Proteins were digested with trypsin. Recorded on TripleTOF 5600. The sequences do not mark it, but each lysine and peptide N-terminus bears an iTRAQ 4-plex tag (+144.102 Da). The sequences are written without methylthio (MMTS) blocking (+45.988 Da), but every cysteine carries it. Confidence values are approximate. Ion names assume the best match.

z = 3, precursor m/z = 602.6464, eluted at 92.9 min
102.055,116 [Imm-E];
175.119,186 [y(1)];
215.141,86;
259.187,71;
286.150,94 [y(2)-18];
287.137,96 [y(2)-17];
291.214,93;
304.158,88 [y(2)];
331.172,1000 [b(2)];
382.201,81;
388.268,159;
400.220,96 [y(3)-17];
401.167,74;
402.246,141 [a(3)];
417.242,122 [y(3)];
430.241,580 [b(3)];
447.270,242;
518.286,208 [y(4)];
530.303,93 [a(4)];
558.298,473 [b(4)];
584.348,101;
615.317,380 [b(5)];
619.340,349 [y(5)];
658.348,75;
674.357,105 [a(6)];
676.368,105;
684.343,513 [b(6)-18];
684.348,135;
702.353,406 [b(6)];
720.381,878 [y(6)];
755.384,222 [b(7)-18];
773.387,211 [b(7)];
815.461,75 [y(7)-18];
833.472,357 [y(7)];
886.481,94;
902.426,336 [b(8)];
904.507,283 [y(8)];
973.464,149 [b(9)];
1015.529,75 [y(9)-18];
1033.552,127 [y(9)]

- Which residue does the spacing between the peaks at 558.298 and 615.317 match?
  The gap amounts to 57.019; the matching residue is glycine (G) at residue mass 57.021.

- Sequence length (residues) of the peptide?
  Residues: 16.

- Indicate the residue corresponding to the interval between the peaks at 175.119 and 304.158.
  The gap comes to 129.039. The residue that fits is glutamate (E), residue mass 129.043.

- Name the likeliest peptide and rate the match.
  ADVQGSAEALTTTLER, firm, 99%

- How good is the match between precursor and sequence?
  The calculated m/z equals 602.6502; accordingly, the error equals -6.4 ppm.

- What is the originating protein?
  Translation initiation factor IF-2 (infB, B7J4D4), residues 681 to 696.